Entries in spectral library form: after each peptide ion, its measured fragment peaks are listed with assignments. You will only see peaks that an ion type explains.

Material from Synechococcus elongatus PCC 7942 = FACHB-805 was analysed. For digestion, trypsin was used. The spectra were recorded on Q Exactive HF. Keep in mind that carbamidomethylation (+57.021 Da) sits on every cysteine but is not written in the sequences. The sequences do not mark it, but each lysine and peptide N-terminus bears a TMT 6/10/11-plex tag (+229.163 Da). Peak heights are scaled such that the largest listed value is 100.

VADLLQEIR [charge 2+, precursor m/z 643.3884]
(112.0874;8.0) (Imm-R-NH3)
(158.0925;22.1) (y1-NH3)
(175.1191;82.1) (y1)
(230.1703;100.0) (cleaved tag)
(242.1498;6.8) (int. LQ)
(258.1084;9.5) (int. QE)
(271.1765;13.1) (y2-NH3)
(288.2031;64.1) (y2)
(300.1553;7.2) (int. ADL)
(301.2437;23.7) (a1)
(329.2386;25.4) (b1)
(371.1923;6.3) (int. LQE)
(400.2757;12.0) (b2)
(515.3029;64.0) (b3)
(545.3044;6.1) (y4)
(628.3866;48.1) (b4)
(741.4708;29.5) (b5)
(771.4722;49.2) (y6)
(869.5297;17.1) (b6)
(886.4994;9.5) (y7)
(957.5369;23.5) (y8)
(998.5717;17.9) (b7)
Certainty: 0.99

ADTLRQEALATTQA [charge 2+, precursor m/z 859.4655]
(112.0874;6.4) (Imm-R-NH3)
(200.1031;25.0) (y2-H2O)
(201.0871;20.6) (y2-NH3)
(218.1137;10.2) (y2)
(230.1704;100.0) (cleaved tag)
(301.2074;6.5) (b1)
(302.1346;8.7) (y3-NH3)
(416.2343;24.6) (b2)
(513.7747;7.1) (b7-NH3++)
(522.2883;14.1) (b7++)
(557.8067;14.8) (b8++)
(614.3488;21.3) (b9++)
(630.3669;6.8) (b4)
(649.8671;21.7) (b10++)
(691.3854;11.3) (b11-H2O++)
(700.3910;14.7) (b11++)
(741.9089;10.6) (b12-H2O++)
(750.9154;7.4) (b12++)
(769.4404;7.8) (b5-NH3)
(814.9440;8.5) (b13++)
(850.9566;9.0) (p-NH3++)
(1026.5426;6.8) (b7-NH3)
(1097.5802;11.2) (b8-NH3)
(1199.6967;8.3) (a9)
(1227.6914;6.8) (b9)
(1270.7329;8.4) (a10)
(1298.7290;7.9) (b10)
(1302.7032;12.7) (y12)
Certainty: 0.99

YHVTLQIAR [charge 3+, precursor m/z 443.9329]
(110.0717;100.0) (Imm-H)
(112.0874;13.5) (Imm-R-NH3)
(136.0758;41.9) (Imm-Y)
(158.0925;15.4) (y1-NH3)
(175.1191;56.6) (y1)
(229.1295;7.7) (y2-NH3)
(230.1703;41.4) (cleaved tag)
(246.1561;7.0) (y2)
(359.2397;9.7) (y3)
(487.2990;7.1) (y4)
(600.3832;8.9) (y5)
(683.4199;8.6) (y6-H2O)
(782.4883;34.7) (y7-H2O)
(919.5497;4.4) (y8-H2O)
Certainty: 0.98

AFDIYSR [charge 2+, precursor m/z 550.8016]
(112.0874;12.5) (Imm-R-NH3)
(120.0812;33.2) (Imm-F)
(136.0759;58.9) (Imm-Y)
(158.0926;24.5) (y1-NH3)
(175.1191;73.8) (y1)
(230.1704;100.0) (cleaved tag)
(245.1246;12.6) (y2-NH3)
(273.2125;9.9) (a1)
(301.2074;12.3) (b1)
(408.1877;7.6) (y3-NH3)
(448.2758;6.4) (b2)
(538.2988;37.9) (y4)
(563.3030;77.4) (b3)
(676.3873;22.0) (b4)
(800.3940;5.0) (y6)
(839.4509;5.4) (b5)
Certainty: 0.99

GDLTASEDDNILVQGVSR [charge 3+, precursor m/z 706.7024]
(112.0874;12.9) (Imm-R-NH3)
(158.0925;21.7) (y1-NH3)
(175.1192;67.0) (y1)
(230.1704;100.0) (cleaved tag)
(245.1244;13.0) (y2-NH3)
(262.1511;14.4) (y2)
(285.1558;12.8) (int. VQG)
(402.2187;31.6) (b2)
(418.2409;23.1) (y4)
(515.3031;23.3) (b3)
(546.2996;27.5) (y5)
(598.3404;15.2) (b4-H2O)
(616.3505;37.5) (b4)
(645.3682;42.7) (y6)
(687.3875;41.9) (b5)
(756.4055;19.6) (b6-H2O)
(758.4521;62.3) (y7)
(774.4194;16.5) (b6)
(903.4648;10.3) (b7)
(1018.4894;10.0) (b8)
(1133.5171;21.3) (b9)
(1247.5604;20.0) (b10)
Certainty: 0.99